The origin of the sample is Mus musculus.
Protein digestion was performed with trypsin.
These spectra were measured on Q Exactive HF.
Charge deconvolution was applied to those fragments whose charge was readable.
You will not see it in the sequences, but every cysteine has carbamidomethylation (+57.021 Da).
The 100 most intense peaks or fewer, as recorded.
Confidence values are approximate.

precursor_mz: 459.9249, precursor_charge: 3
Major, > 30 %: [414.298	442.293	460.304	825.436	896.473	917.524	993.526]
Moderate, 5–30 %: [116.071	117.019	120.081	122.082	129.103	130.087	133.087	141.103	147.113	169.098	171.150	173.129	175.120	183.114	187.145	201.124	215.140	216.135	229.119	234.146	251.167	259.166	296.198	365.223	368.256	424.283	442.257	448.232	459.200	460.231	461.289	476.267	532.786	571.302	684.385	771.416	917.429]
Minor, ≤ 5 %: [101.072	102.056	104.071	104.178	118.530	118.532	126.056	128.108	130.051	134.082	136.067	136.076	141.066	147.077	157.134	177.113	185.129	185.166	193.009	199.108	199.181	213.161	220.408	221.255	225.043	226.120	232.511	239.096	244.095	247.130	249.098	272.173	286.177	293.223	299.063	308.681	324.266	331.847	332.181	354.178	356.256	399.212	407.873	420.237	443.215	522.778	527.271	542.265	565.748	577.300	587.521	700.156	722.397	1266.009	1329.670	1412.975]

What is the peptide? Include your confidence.
VTLAPAGGALQHSR 0.99

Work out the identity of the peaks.
175.120 [y1] | 399.212 [y3] | 527.271 [y4] | 825.436 [y8] | 896.473 [y9] | 993.526 [y10] | 532.786 [y11^2] | 201.124 [b2] | 183.114 [b2-18] | 296.198 [b3-18] | 173.129 [a2] | 226.120 [int PAG] | 286.177 [int TLA] | 354.178 [int PAGGA] | 101.072 [immonium Q]

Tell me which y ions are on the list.
y1, y3, y4, y8, y9, y10 and y11.

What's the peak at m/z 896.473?
The ion y9 gives the peak at m/z 896.473; it corresponds to the last 9 residues (AGGALQHSR), charge 1+.